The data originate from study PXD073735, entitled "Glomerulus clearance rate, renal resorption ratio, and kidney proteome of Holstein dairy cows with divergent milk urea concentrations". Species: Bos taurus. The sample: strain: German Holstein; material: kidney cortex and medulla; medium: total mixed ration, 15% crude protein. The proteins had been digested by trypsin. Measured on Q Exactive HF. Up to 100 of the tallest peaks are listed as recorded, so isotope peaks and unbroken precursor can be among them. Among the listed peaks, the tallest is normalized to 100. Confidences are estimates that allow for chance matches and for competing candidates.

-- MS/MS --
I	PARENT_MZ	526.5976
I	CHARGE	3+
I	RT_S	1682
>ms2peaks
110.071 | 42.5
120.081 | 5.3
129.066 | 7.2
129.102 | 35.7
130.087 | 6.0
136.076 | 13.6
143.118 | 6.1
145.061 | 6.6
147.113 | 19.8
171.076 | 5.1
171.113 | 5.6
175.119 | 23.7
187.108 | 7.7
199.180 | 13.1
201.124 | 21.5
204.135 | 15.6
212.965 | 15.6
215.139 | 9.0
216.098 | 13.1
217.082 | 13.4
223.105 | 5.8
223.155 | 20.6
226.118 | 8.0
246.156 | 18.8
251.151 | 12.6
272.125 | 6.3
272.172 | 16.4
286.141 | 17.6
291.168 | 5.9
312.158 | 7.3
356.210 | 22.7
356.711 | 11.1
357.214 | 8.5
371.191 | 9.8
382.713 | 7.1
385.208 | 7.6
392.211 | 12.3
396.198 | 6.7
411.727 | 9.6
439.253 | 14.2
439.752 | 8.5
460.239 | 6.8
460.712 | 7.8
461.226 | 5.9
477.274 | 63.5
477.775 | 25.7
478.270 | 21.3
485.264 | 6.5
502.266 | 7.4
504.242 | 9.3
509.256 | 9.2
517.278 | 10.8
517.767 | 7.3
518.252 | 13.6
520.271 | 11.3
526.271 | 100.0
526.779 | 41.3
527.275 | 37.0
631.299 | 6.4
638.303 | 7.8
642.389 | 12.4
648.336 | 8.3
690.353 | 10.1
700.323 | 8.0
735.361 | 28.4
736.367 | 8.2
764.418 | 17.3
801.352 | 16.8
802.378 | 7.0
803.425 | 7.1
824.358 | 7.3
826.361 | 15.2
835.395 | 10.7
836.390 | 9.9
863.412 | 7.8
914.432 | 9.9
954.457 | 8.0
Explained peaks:
129.102 → y1-H2O
130.087 → y1-NH3
143.118 → a2
147.113 → y1
171.113 → b2
187.108 → y2-NH3
204.135 → y2
216.098 → internal SGA
272.125 → internal GDV
286.141 → b3
291.168 → y3
357.214 → a4
371.191 → internal GDVV
385.208 → b4
392.211 → y4
502.266 → y5-H2O
520.271 → y5
631.299 → y6-NH3
638.303 → y14-NH3²⁺
648.336 → y6
735.361 → y7
736.367 → y7 iso1
863.412 → y9
Top hit: IGDVVGSSGASQQTSGK, 99%
Modified residues: none | Molecular formula: C63H108N20O27 | Bonds covered: 11 of 16 | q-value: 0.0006 | From protein: Phospholipase A-2-activating protein (PLAA, A7Z055) | Neutral mass: 1576.771 Da